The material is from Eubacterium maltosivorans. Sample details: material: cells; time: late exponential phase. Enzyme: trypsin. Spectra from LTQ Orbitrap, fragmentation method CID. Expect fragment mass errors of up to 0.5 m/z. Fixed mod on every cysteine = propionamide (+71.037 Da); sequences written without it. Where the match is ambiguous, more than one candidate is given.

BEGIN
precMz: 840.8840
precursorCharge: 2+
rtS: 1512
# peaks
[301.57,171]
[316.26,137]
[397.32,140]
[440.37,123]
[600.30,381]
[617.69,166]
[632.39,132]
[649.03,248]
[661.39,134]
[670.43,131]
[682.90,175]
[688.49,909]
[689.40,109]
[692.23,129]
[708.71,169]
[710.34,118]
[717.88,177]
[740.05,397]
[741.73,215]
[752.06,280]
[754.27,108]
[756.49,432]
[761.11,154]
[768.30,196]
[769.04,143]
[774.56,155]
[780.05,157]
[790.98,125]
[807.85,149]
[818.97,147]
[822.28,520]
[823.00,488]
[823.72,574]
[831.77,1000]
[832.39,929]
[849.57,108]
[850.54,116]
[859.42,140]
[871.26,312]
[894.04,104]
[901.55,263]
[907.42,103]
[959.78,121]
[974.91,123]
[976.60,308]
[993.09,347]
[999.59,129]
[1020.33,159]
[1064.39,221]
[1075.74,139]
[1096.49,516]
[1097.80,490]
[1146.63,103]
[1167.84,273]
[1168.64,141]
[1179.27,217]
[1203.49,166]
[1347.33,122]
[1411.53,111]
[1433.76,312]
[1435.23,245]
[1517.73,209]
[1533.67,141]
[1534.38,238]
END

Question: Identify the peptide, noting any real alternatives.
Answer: AMTCQCNVADNAAVK, very high

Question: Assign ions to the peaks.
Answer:
831.77,precursor-H2O++
688.49,y7
740.05,y13++
993.09,b8
752.06,a6
901.55,y9
1435.23,b13
1534.38,b14
1064.39,b9
1179.27,b10
1203.49,y11
780.05,b6
1347.33,b12-NH3
689.40,y7 isotope
894.04,b7

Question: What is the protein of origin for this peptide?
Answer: 3-oxoacyl-[acyl-carrier-protein] reductase (fabG, A0A4P9C3S2), residues 57 to 71.

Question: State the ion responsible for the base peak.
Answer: m/z: 831.77 | Ion: precursor-H2O++ | Description: the whole peptide after loss of water

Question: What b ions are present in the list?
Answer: b6, b7, b8, b9, b10, b13 and b14.

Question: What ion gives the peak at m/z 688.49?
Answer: The ion y7 gives the peak at m/z 688.49; it corresponds to the last 7 residues (ADNAAVK), charge 1+.